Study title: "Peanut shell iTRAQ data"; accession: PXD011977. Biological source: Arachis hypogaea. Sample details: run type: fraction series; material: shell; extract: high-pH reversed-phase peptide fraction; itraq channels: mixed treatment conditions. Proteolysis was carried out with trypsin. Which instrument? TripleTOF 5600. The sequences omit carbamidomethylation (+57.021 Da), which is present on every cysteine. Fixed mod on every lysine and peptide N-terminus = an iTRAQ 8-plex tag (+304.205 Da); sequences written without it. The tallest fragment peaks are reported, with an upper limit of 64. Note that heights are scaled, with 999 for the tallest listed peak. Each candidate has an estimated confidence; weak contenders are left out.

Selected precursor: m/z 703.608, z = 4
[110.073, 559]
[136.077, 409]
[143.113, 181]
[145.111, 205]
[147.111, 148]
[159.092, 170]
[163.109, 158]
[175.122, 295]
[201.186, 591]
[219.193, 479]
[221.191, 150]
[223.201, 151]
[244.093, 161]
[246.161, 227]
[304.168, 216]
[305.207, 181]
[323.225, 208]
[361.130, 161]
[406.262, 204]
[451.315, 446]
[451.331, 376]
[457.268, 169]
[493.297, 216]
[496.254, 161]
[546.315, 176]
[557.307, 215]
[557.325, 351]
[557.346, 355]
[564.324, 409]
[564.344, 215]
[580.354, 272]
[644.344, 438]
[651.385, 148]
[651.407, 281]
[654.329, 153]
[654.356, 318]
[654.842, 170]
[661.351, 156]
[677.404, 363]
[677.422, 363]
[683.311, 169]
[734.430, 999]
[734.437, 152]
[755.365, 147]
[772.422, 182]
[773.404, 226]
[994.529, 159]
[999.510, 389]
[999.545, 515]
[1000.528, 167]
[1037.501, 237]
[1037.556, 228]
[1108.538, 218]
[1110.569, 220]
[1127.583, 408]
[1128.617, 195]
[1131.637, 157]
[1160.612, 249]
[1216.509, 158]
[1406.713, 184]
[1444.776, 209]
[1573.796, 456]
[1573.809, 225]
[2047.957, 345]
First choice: TSALGMGDAVSSSSQQGGLQSPWVR selected as M+1 (prob. 0.90); else SSIDREPAFHEMLDDIAEK (prob. 0.05)
Another sequence also explains some of the peaks.
Mods: only the fixed ones; Formula: C111[13C]7H192N35[15N]O41S; Monoisotopic mass: 2809.3972 Da; Intensity explained: 25%; Bonds covered: 11 of 24; Observed mass: 2810.403 Da (M+1 peak); Order not fixed by the main ion series: M6-Q15, G17-L19, P22-V24
Peaks accounted for, assuming the first: 159.09: imm W, 175.12: y1, 244.09: internal-GDA, 406.26: b1, 493.30: b2, 546.32: b3-H2O, 557.33: y4, 564.32: b3, 644.34: y5, 677.42: b4, 734.44: b5, 772.42: y6, 999.55: y9, 1110.57: y10-NH3, 1127.58: y10